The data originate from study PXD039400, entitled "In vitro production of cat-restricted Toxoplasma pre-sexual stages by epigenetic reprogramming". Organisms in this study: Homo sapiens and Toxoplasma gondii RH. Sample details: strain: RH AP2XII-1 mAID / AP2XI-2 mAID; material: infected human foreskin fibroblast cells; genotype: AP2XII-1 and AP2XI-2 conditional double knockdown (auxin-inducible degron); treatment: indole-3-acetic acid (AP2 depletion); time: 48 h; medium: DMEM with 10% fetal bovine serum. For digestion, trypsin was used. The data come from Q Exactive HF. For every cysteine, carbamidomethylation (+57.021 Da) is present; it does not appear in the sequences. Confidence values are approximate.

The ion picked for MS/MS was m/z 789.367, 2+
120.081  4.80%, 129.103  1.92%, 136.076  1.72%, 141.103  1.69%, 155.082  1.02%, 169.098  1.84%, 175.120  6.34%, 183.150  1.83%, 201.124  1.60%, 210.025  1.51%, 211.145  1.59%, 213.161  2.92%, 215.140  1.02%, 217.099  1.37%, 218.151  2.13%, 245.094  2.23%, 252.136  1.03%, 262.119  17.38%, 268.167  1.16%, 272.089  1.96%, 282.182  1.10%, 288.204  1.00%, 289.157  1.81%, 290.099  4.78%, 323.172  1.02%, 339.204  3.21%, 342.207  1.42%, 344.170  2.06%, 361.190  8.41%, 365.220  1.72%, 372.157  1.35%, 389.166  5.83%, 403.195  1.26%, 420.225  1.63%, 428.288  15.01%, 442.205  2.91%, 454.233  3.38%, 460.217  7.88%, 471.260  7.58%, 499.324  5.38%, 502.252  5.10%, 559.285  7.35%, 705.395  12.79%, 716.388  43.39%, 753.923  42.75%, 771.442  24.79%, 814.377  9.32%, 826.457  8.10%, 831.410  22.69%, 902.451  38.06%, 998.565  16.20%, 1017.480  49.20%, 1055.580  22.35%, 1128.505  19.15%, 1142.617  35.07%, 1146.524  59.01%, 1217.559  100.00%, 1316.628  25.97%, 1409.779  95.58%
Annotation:
1217.559,b12
1146.524,y10
1017.480,y9
716.388,y6
902.451,y8
1316.628,y12
831.410,y7
1128.505,y10-H2O
262.119,b2
361.190,b3
175.120,y1
120.081,Imm-F
245.094,b2-NH3
344.170,y2-NH3
Top hit: FNVAEDADGNALWR
Estimated probability: 90%
Modifications: none
Calculated mass: 1576.7270 Da
Bond coverage: 9 of 13
Protein match: V-type proton ATPase subunit C (BN1205_100750, B6K9L7)
Protein positions: 235-248
Species: Toxoplasma gondii